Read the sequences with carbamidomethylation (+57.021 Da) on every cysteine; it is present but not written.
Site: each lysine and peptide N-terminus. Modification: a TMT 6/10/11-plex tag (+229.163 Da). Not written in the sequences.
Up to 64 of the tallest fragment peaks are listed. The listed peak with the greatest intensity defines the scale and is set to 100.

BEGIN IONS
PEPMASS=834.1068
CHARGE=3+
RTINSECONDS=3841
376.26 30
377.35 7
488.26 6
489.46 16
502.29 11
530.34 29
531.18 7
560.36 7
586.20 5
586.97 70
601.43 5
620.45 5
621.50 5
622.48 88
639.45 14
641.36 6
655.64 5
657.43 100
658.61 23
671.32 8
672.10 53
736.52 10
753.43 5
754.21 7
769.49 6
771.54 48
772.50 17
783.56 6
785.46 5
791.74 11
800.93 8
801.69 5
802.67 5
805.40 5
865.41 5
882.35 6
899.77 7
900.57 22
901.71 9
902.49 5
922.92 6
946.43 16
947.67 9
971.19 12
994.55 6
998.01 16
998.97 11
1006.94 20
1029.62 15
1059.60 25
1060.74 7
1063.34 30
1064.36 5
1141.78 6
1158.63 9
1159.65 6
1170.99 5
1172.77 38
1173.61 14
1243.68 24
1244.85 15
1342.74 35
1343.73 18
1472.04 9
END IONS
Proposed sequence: EAEEEELLAVEEENPALK (prob. 99%)
Precursor mass error: -0.5 ppm; Explained intensity: 81%; Bonds covered: 12 of 17; Residues the ladder does not order: E1-E6
Marked peaks:
| m/z | ion |
|---|---|
| 376.26 | y1 |
| 377.35 | y1 iso1 |
| 489.46 | y2 |
| 530.34 | b7²⁺ |
| 560.36 | y3 |
| 586.97 | b8²⁺ |
| 620.45 | y9-H2O²⁺ |
| 622.48 | b9²⁺ |
| 639.45 | y4-H2O |
| 657.43 | y4 |
| 658.61 | y4 iso1 |
| 672.10 | b10²⁺ |
| 736.52 | b11²⁺ |
| 753.43 | y5-H2O |
| 771.54 | y5 |
| 772.50 | y5 iso1 |
| 800.93 | b12²⁺ |
| 865.41 | b13²⁺ |
| 900.57 | y6 |
| 901.71 | y6 iso1 |
| 946.43 | b6 |
| 971.19 | b15²⁺ |
| 1006.94 | b16²⁺ |
| 1029.62 | y7 |
| 1059.60 | b7 |
| 1060.74 | b7 iso1 |
| 1063.34 | b17²⁺ |
| 1158.63 | y8 |
| 1159.65 | y8 iso1 |
| 1172.77 | b8 |
| 1173.61 | b8 iso1 |
| 1243.68 | b9 |
| 1244.85 | b9 iso1 |
| 1342.74 | b10 |
| 1343.73 | b10 iso1 |

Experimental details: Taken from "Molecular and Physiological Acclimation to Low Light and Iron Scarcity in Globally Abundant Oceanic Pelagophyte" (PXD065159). Taxon: Pelagomonas calceolata. Sample details: strain: CCMP1756; material: cells; medium: Aquil synthetic seawater; mixed conditions: iron replete, deplete and resupply at high and low light, day and night, plus pooled reference; fraction: 4. Cleaved with trypsin. Tandem mass spectra were obtained on LTQ Orbitrap Velos by means of CID fragmentation. Fragment masses are of low resolution, good to about 0.5 m/z.